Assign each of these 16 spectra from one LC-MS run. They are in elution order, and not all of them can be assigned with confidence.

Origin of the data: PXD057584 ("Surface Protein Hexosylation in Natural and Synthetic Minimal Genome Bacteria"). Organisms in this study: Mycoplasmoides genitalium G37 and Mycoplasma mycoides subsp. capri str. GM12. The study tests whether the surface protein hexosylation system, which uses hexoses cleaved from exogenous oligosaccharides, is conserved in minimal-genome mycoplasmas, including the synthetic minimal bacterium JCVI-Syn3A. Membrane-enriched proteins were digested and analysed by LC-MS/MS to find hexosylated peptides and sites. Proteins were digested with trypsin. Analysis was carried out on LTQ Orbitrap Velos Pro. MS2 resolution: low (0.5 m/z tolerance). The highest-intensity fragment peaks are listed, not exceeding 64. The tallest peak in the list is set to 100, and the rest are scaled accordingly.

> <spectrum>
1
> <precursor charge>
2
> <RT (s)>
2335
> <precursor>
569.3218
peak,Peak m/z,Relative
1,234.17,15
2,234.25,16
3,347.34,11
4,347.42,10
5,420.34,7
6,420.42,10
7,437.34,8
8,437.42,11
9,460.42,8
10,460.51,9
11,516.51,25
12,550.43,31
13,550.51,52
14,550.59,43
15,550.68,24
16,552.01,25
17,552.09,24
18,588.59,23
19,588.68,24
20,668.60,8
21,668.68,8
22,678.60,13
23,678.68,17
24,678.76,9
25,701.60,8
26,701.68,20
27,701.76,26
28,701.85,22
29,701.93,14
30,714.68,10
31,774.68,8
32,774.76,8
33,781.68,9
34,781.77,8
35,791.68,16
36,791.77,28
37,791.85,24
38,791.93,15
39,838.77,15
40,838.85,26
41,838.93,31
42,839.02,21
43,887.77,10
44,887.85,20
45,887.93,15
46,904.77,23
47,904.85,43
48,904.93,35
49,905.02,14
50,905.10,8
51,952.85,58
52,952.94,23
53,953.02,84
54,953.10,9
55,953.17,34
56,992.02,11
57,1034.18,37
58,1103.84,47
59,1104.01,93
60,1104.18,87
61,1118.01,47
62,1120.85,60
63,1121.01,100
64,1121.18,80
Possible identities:
1. NANHIQIISK	very likely, 90%
Monoisotopic mass: 1136.6302 Da | Bonds covered: 7 of 9 | Cleavage: one end was not made by the enzyme | Residues whose order the peaks leave open: N1-A2, S9-K10
Fragment annotation: {"y3": 347.42, "b4-17": 420.42, "b4": 437.42, "y4": 460.51, "b5": 550.51, "y5": 588.68, "b6": 678.68, "y6": 701.76, "b7-17": 774.68, "b7": 791.77, "y7": 838.93, "b8-17": 887.85, "b8": 904.85, "y8": 953.02}

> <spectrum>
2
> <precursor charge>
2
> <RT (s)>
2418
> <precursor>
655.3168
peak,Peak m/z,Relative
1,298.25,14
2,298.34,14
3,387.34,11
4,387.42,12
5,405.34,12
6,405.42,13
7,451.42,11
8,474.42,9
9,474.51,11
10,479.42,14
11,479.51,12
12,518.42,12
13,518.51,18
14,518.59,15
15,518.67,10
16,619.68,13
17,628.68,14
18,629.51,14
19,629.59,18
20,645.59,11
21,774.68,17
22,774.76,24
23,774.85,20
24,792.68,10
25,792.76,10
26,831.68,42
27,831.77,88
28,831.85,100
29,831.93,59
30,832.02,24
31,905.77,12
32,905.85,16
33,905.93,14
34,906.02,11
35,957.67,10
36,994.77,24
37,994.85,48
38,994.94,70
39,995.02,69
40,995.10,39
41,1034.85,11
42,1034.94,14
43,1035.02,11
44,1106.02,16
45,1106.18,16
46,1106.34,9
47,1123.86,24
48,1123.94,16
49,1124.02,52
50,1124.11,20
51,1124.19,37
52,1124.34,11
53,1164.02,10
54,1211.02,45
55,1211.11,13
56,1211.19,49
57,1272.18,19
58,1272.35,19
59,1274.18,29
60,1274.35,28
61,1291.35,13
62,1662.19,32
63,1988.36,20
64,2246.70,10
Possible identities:
1. VSEYGQQLQ[+0.9840]EK	very likely, 90%
Monoisotopic mass: 1308.6198 Da | Bonds covered: 8 of 10 | Residues whose order the peaks leave open: E10-K11
Fragment annotation: {"b3-18": 298.34, "y3": 405.42, "a4": 451.42, "b4": 479.42, "y4": 518.59, "y5-18": 628.68, "y5-17": 629.59, "y6": 774.76, "b7": 792.76, "y7": 831.85, "b8": 905.85, "y8": 994.94, "b9": 1034.94, "y9": 1124.02, "y10": 1211.02}

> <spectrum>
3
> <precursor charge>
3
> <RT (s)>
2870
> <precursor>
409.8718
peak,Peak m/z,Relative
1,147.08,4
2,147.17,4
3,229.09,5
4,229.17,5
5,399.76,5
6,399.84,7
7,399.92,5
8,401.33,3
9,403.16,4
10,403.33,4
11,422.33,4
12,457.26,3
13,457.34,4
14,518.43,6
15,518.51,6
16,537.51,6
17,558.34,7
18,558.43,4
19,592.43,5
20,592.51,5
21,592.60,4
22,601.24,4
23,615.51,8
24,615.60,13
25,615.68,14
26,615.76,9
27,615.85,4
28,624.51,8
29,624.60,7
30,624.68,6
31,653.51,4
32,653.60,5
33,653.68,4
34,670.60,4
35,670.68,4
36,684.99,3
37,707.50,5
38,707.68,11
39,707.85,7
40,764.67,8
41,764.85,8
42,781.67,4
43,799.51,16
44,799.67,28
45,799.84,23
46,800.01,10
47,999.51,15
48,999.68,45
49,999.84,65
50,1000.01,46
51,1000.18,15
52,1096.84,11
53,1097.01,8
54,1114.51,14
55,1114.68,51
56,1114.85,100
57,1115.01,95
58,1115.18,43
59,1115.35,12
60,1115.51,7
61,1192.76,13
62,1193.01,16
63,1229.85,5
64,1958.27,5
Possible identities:
1. LDNNFSDFKK	very likely, 85%
Monoisotopic mass: 1226.5932 Da | Bonds covered: 7 of 9 | Cleavage: one end was not made by the enzyme | Residues whose order the peaks leave open: F8-K9
Fragment annotation: {"y1": 147.08, "b2": 229.17, "y3": 422.33, "b4": 457.34, "y4": 537.51, "y5": 624.51, "y8": 999.84, "y9": 1114.85}

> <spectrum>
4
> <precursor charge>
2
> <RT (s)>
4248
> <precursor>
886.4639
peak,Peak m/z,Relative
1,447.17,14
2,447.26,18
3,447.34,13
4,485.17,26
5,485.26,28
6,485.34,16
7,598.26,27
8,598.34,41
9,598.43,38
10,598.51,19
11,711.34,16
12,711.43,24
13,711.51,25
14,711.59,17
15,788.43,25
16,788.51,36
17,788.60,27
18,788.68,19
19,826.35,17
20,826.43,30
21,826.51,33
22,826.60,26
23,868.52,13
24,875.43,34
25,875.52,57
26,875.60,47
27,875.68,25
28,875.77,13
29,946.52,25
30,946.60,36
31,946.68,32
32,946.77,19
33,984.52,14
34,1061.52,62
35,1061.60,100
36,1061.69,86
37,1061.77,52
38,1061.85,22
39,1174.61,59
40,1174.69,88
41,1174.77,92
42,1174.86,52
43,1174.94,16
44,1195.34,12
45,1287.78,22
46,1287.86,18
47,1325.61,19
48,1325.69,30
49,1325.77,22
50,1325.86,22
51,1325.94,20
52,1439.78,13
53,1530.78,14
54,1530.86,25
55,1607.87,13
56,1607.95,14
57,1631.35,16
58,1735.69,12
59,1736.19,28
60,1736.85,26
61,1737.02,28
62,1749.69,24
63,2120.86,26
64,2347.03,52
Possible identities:
1. [+57.0215]-LANEIIDASNNIGGSVK	likely, 70%
Fragment annotation: {"y5": 447.26, "b4": 485.26, "b5": 598.34, "b6": 711.51, "y8": 788.51, "b7": 826.51, "y9": 875.52, "y10": 946.60, "b9": 984.52, "y11": 1061.60, "y12": 1174.77, "y13": 1287.78, "b12": 1325.69, "b14": 1439.78, "y15": 1530.86, "b16-18": 1607.95}

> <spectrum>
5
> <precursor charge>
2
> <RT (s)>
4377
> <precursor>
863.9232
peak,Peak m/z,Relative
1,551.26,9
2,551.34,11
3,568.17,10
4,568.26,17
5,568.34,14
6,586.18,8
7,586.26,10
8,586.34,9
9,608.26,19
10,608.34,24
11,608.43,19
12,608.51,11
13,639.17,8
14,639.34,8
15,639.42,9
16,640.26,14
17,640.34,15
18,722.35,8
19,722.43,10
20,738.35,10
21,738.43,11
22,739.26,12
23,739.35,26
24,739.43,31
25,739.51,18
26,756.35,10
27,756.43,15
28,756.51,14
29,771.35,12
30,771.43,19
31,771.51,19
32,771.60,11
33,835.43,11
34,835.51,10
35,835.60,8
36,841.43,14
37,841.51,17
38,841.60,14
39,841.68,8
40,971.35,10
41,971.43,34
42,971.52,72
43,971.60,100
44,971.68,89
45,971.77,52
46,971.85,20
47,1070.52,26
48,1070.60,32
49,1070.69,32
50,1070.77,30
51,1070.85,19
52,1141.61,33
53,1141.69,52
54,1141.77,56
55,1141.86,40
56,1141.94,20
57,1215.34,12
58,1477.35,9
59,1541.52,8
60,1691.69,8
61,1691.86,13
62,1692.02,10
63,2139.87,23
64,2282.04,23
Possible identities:
1. EDNNLAVISYGNVYR	very likely, 90%
Monoisotopic mass: 1725.8322 Da | Bonds covered: 6 of 14 | Cleavage: one end was not made by the enzyme | Residues whose order the peaks leave open: E1-L5, I8-S9, N12-R15
Fragment annotation: {"y4": 551.34, "b5-18": 568.26, "b5": 586.26, "y5": 608.34, "b6-18": 639.42, "b6-17": 640.34, "b7-18": 738.43, "b7-17": 739.43, "b7": 756.43, "y6": 771.43, "y7-17 or a8": 841.43, "y8": 971.60, "y9": 1070.69, "y10": 1141.77}

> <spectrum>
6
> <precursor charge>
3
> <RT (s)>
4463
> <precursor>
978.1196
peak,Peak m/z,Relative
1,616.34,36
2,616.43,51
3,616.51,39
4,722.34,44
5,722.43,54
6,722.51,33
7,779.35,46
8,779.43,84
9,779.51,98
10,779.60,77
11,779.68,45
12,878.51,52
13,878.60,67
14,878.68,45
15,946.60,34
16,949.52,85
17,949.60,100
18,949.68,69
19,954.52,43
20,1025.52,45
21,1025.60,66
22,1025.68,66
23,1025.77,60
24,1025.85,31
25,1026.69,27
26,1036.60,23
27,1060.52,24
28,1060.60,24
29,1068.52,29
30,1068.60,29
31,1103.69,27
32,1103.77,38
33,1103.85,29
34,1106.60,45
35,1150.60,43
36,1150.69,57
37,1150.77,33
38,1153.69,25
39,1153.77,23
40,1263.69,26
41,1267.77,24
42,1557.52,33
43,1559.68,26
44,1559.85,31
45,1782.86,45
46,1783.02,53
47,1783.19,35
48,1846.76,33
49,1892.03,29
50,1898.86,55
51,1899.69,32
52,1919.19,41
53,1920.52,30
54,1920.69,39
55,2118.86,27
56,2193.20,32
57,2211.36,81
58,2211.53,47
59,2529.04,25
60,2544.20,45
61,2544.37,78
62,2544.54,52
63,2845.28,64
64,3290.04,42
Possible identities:
1. KDDSYINLSNN[+0.9840]GN[+0.9840]NNNQFVYNINQK	long shot, 20%
2. KDDSYINLSNN[+0.9840]GNN[+0.9840]NNQFVYNINQK	long shot, 20%
3. KDDSYINLSNN[+0.9840]GNNN[+0.9840]NQFVYNINQK	long shot, 15%
4. KDDSYINLSN[+0.9840]N[+0.9840]GNNNNQFVYNINQK	long shot, 5%
The doubt is over which residue is modified.
Fragment annotation (best match): {"y5": 616.43, "b6": 722.43, "y6": 779.51, "y7": 878.60, "b8": 949.60, "b17^2": 954.52, "y8": 1025.60, "b9": 1036.60, "b19-18^2": 1068.60, "b10": 1150.69, "y9": 1153.69, "b22-18^2": 1263.69, "y10": 1267.77, "y15": 1783.02, "y19": 2211.36, "b22": 2544.37}

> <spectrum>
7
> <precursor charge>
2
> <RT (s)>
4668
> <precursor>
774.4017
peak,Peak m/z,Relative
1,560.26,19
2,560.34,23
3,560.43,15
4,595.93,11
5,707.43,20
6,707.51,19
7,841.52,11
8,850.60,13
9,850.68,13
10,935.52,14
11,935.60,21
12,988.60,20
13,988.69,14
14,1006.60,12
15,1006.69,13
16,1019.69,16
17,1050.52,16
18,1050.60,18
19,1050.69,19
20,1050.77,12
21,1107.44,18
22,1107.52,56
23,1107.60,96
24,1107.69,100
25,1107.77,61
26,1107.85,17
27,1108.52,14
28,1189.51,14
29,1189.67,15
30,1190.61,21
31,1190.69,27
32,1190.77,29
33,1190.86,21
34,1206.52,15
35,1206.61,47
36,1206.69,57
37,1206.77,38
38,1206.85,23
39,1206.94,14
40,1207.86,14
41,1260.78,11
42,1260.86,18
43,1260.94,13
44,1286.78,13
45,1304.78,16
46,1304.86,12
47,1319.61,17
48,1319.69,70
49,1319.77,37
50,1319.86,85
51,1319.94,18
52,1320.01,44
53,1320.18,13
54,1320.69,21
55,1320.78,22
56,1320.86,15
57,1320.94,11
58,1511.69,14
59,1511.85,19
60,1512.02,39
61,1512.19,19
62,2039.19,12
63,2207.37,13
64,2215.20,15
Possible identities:
1. VQ[+0.9840]IVGDDLFTTNPK	very likely, 90%
Monoisotopic mass: 1546.7879 Da | Bonds covered: 9 of 13 | Residues whose order the peaks leave open: V1-Q2, D7-L8, P13-K14
Fragment annotation: {"y5": 560.34, "y6": 707.43, "b8": 841.52, "y8": 935.60, "b9": 988.60, "y9": 1050.69, "y10": 1107.69, "y11-17": 1189.67, "b11": 1190.77, "y11": 1206.69, "b12-18": 1286.78, "b12": 1304.78, "y12": 1319.86}

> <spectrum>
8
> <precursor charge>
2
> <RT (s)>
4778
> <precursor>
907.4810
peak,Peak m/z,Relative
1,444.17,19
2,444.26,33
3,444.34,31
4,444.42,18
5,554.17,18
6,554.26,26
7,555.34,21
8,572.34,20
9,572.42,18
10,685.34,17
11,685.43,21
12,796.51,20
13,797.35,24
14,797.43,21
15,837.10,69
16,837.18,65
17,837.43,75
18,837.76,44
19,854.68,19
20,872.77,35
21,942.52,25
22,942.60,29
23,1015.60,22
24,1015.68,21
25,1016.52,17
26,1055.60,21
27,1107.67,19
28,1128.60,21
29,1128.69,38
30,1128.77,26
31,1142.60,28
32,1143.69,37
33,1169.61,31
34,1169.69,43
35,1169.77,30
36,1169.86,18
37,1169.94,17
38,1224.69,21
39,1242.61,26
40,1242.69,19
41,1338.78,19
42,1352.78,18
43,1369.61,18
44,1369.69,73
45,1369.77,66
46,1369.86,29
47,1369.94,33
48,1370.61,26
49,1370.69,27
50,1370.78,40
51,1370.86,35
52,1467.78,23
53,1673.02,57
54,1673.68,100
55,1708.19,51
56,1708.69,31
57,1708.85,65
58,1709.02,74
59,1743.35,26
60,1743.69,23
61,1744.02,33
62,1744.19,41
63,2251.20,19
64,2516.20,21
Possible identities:
1. N[+0.9840]TEVSINIEQIQPISK	likely, 80%
2. NTEVSIN[+0.9840]IEQIQPISK	long shot, 5%
The doubt is over which residue is modified.
Fragment annotation (best match): {"y4": 444.26, "y5-18": 554.26, "y5": 572.34, "y6": 685.43, "y7-17": 796.51, "y8": 942.60, "y9": 1055.60, "y10": 1169.69, "b11-18": 1224.69, "b11": 1242.61, "b12-18 or y12-17": 1352.78, "y12": 1369.69, "b12": 1370.78, "b13": 1467.78}

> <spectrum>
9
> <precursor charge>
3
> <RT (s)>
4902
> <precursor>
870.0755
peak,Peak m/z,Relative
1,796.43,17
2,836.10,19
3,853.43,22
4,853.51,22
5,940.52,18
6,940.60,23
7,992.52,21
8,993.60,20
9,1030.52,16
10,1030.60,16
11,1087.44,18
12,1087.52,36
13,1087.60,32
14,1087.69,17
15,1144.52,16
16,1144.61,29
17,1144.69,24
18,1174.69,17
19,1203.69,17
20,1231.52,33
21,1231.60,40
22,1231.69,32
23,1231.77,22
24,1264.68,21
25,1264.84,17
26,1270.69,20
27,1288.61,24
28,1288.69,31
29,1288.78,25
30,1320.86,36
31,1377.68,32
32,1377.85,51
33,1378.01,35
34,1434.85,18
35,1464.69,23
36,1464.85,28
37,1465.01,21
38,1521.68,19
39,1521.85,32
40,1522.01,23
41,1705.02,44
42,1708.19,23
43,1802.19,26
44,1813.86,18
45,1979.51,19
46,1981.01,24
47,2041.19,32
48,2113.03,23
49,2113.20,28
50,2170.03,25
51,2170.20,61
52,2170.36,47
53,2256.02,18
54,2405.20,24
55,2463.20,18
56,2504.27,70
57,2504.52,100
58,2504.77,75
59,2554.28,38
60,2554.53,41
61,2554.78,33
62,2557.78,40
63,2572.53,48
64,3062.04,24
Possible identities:
1. NNHEVLVESGAGLGSGFSDLEYE[+57.0215]K	long shot, 10%
2. NNHEVLVESGAGLGSGFSDLE[+57.0215]YEK	long shot, 10%
3. [+57.0215]-NNHEVLVESGAGLGSGFSDLEYEK	long shot, 5%
The doubt is over which residue is modified.
Fragment annotation (best match): {"y6": 853.51, "y7": 940.60, "b20^2": 992.52, "y8": 1087.52, "y9": 1144.61, "y10": 1231.60, "y11-18": 1270.69, "y11": 1288.69, "b13": 1320.86, "b14": 1377.85, "b15": 1464.85, "b16": 1521.85, "b21": 2113.20}

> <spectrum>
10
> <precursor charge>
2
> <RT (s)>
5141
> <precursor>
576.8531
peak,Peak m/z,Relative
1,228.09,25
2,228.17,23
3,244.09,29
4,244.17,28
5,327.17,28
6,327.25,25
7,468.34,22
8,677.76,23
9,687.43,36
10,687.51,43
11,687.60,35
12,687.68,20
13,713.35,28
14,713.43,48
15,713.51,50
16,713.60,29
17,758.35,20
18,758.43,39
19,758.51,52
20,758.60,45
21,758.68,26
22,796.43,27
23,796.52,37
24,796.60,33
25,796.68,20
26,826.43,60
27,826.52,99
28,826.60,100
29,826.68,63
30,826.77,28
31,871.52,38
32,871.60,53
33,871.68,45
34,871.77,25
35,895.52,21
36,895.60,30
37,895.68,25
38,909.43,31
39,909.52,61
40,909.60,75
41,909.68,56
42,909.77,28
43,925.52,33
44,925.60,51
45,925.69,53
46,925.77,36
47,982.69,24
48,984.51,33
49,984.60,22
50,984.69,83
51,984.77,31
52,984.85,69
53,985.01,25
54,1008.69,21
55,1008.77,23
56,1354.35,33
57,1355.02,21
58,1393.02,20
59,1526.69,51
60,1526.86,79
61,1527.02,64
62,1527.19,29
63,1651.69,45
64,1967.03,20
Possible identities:
1. [+57.0215]-IGVIENLLPK	long shot, 35%
Fragment annotation: {"b2": 228.09, "y2": 244.09, "b3": 327.17, "y6": 713.51, "b7": 796.52, "y7": 826.60, "b8": 909.60, "y8": 925.69, "y9": 982.69}

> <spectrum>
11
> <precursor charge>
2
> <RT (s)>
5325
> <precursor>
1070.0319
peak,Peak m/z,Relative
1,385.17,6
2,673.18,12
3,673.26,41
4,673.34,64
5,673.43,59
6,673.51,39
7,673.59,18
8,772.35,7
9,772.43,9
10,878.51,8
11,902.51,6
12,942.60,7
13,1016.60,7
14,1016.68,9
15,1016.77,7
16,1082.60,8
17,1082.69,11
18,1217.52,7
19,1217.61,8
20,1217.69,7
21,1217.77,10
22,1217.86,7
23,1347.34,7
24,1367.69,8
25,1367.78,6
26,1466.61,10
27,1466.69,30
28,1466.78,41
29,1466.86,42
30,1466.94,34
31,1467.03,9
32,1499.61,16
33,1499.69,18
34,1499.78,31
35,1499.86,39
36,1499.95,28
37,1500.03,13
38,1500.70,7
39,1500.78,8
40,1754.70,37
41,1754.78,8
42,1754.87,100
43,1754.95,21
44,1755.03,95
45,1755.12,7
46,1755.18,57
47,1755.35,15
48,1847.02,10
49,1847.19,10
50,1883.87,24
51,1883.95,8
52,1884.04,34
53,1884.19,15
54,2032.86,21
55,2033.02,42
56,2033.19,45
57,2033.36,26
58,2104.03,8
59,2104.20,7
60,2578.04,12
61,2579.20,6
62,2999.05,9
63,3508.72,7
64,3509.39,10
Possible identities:
1. [+57.0215]-VVEPSAPLSWDEVPMNGVR	toss-up, 40%
Fragment annotation: {"b3": 385.17, "y6": 673.34, "y7": 772.43, "y17^2": 942.60, "y9": 1016.68, "b12": 1367.69, "b13": 1466.86, "y13": 1499.86, "y16": 1754.87, "y17": 1884.04}

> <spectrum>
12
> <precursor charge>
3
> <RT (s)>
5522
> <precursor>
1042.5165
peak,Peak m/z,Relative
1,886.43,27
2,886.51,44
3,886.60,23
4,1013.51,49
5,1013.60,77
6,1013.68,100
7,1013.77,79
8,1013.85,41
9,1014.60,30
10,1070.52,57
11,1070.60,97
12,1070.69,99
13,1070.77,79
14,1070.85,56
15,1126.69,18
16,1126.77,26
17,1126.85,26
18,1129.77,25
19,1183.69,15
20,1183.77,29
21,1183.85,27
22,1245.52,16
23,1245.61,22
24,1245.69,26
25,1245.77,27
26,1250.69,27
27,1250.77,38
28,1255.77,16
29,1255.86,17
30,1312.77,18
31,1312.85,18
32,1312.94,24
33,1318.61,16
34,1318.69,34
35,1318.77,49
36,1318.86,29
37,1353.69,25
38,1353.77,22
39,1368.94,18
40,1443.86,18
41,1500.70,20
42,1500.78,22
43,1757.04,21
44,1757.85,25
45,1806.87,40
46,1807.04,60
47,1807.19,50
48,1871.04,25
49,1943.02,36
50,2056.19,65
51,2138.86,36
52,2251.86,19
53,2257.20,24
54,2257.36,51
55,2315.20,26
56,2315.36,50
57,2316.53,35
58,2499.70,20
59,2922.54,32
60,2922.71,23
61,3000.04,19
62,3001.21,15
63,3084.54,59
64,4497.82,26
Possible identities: no reliable match

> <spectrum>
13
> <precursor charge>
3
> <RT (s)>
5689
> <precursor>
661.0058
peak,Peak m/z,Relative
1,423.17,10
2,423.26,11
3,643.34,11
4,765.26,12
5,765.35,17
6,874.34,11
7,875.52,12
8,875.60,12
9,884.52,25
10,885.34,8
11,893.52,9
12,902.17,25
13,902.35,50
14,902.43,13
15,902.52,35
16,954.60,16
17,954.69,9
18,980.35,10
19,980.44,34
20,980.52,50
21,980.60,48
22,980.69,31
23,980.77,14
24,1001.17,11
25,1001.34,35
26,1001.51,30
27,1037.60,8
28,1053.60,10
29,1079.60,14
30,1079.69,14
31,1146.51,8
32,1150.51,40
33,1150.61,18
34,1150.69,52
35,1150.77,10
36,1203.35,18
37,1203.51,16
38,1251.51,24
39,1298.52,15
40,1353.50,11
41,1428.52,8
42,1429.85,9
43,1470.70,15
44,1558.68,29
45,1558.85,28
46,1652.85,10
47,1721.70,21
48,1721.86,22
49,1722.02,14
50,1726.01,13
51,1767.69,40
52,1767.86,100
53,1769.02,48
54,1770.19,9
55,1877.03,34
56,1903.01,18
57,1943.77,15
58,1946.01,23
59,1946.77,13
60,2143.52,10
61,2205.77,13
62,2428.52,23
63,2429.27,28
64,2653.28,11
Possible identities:
1. NVDH[+57.0215]IEHVSDLLEYLK	long shot, 35%
2. [+57.0215]-NVDHIEHVSDLLEYLK	long shot, 15%
3. NVDHIE[+57.0215]HVSDLLEYLK	long shot, 10%
4. NVD[+57.0215]HIEHVSDLLEYLK	long shot, 10%
The doubt is over which residue is modified.
Fragment annotation (best match): {"y3": 423.26, "b6": 765.35, "a7": 874.34, "y7-18 or y14-18^2": 875.52, "y14^2 or b7-18": 884.52, "y7": 893.52, "b7": 902.35, "y8": 980.52, "b8": 1001.34, "y9": 1079.60, "b10": 1203.35, "b11-18": 1298.52, "b12": 1429.85, "b13": 1558.68, "y13": 1652.85, "b14": 1721.86, "y14": 1767.86, "y14 M+1": 1769.02}

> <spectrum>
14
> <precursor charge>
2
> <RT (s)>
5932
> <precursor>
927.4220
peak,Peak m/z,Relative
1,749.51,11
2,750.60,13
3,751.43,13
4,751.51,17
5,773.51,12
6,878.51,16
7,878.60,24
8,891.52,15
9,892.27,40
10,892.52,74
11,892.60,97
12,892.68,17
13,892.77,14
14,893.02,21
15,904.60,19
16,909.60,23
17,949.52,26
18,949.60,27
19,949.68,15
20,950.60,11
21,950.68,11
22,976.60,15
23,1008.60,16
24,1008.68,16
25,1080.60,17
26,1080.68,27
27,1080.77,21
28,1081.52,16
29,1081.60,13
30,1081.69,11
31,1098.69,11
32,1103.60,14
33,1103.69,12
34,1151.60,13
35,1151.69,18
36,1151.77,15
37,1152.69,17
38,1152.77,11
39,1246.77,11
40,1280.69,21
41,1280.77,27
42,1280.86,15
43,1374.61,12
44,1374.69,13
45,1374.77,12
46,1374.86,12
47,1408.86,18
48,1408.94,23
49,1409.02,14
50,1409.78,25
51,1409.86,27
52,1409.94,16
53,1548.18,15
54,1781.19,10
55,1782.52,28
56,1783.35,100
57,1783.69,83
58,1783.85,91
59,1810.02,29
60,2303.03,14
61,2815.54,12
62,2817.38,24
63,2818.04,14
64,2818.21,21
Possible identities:
1. MAELEQAMAQAAEFAN[+0.9840]K	toss-up, 45%
2. MAELEQ[+0.9840]AMAQAAEFANK	long shot, 15%
The doubt is over which residue is modified.
Fragment annotation (best match): {"y7": 751.51, "b7": 773.51, "b8": 904.60, "b10": 1103.60, "y12": 1280.77, "b13": 1374.69, "y13": 1409.86}

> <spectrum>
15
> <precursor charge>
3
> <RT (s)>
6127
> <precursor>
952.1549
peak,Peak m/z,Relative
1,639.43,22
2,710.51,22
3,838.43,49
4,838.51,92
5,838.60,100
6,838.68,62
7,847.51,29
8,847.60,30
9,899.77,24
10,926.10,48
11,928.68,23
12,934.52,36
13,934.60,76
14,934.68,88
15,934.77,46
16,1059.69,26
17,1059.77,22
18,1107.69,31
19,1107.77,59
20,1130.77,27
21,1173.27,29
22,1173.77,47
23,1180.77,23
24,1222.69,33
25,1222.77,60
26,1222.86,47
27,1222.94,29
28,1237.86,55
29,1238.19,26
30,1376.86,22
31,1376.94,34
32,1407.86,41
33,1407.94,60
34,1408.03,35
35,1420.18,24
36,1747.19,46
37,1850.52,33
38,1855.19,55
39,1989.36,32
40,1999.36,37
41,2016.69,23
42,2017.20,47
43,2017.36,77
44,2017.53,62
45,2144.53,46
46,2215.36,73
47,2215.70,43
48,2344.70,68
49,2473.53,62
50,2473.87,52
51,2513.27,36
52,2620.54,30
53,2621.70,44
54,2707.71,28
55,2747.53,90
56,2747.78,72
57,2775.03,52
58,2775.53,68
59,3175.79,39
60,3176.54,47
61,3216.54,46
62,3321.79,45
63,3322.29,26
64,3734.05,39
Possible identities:
1. SAPHEVLLVIDATTGQN[+0.9840]GVIQAEEFSK	very likely, 90%
Monoisotopic mass: 2853.4396 Da | Bonds covered: 11 of 26 | Residues whose order the peaks leave open: S1-A2, P3-L8, V9-I10, D11-T14, G15-Q16, G18-I20, F25-K27
Fragment annotation: {"y5": 639.43, "y6": 710.51, "y7": 838.60, "b8": 847.60, "y25^3": 899.77, "b9-18": 928.68, "b10": 1059.69, "y10": 1107.77, "b23^2": 1173.27, "y11": 1222.77, "b24^2": 1237.86, "y13": 1407.94, "b20": 2017.36}

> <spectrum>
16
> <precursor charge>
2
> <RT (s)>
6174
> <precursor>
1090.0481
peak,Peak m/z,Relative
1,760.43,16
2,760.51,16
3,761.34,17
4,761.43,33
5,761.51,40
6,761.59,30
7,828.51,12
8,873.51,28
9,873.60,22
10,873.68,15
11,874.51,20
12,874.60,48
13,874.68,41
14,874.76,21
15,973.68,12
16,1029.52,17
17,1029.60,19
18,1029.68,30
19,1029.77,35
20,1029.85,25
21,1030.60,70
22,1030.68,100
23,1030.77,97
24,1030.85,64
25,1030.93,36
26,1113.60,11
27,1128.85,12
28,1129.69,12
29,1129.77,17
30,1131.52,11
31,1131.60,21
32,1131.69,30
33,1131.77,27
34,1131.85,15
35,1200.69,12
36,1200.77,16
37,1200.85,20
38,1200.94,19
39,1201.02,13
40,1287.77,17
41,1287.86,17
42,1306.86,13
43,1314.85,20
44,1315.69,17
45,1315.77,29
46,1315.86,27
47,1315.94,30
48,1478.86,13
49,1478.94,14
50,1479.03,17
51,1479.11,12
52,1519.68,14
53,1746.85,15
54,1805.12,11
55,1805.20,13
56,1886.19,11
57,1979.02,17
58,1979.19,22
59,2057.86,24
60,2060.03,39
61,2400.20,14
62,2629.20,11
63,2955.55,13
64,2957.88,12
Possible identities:
1. TVSLNDAYDAVGVISQ[+0.9840]AVNNK	likely, 65%
2. TVSLNDAYDAVGVISQAVN[+0.9840]NK	long shot, 10%
3. TVSLNDAYDAVGVISQAVNN[+0.9840]K	long shot, 10%
The doubt is over which residue is modified.
Fragment annotation (best match): {"y7": 761.51, "y8": 874.60, "y9": 973.68, "y10": 1030.68, "y11": 1129.77, "b11-18": 1131.69, "y12": 1200.85, "b13-18": 1287.86, "y13": 1315.94, "y14": 1479.03, "b18": 1805.20, "y19": 1979.19}